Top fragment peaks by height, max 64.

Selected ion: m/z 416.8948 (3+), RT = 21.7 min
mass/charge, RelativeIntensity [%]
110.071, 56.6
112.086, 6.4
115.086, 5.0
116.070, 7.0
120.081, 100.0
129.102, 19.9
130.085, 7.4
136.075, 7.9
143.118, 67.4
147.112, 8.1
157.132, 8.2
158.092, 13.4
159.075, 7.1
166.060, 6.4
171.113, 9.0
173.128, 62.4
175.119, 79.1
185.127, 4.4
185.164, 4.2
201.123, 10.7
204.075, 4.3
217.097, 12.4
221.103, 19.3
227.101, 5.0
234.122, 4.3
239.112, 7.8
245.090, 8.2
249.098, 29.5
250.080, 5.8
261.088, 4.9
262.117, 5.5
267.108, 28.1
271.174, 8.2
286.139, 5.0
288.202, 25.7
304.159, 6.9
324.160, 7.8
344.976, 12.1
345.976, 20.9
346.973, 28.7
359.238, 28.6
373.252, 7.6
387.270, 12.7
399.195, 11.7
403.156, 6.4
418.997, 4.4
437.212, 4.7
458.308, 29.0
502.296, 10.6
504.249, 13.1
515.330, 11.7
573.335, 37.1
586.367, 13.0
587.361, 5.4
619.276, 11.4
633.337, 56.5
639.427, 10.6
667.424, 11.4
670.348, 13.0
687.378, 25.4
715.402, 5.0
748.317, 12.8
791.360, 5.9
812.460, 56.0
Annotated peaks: [(110.071, "imm(H)"), (112.086, "imm(R-NH3)"), (143.118, "a2"), (158.092, "y1-NH3"), (171.113, "b2"), (175.119, "y1"), (271.174, "y2-NH3"), (288.202, "y2"), (359.238, "y3"), (437.212, "b4"), (458.308, "y4"), (515.330, "y5"), (586.367, "y6"), (715.402, "y7"), (791.360, "b8"), (812.460, "y8")]
Best hit: GIEHPEAGVALR 99%
Modifications: none; Molecular formula: C54H89N17O17; Monoisotopic mass: 1247.6622 Da; Precursor mass error: +0.3 ppm; Intensity explained: 37%; Bonds covered: 9 of 11; Measured neutral mass: 1247.663 Da; Termini: one end was not made by the enzyme

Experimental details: Digestion: trypsin. Spectra were acquired by HCD fragmentation; the instrument was Q Exactive.